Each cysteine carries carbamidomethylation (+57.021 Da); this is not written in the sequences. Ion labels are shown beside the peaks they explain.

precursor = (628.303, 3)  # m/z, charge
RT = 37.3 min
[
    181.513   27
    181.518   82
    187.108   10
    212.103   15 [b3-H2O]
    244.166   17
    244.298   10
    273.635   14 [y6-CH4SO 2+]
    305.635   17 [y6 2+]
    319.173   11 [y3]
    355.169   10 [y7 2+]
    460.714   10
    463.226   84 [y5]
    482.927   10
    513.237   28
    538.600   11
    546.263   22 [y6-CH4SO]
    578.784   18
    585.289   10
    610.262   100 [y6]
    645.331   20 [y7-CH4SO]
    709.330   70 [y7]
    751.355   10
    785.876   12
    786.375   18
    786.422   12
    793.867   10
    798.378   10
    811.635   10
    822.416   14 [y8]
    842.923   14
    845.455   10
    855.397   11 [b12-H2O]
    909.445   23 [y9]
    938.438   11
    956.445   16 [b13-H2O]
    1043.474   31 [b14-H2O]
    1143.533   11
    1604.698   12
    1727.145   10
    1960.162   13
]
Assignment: GTAGGGGGSLGTTSLVM[Oxidation]GSSGR (prob. 90%)
Modifications: oxidation on M17 | Formula: C73H127N25O31S | Matched intensity: 54% | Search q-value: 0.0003 | Protein match: FAM194 C-terminal domain-containing protein (CHLRE_07g322550v5, A0A2K3DJ50) | Neutral mass: 1881.887 Da | Order not fixed by the main ion series: G1-T13, G18-S19, S20-R22

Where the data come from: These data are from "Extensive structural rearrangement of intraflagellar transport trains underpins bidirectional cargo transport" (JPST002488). Biological source: Chlamydomonas reinhardtii. Sample conditions: strain: CC-4422 (dhc1b-3, mt+); genotype: dhc1b-3 temperature-sensitive dynein-2 heavy chain mutant; material: cilia; treatment: 34 °C for 10 hours, in situ DSSO cross-linking; medium: Tris-acetate-phosphate (TAP); extract: DSSO cross-linked peptides, size exclusion chromatography fraction; fraction: SEC C4. The protease used was trypsin. The experiment used Orbitrap Eclipse as its mass spectrometer.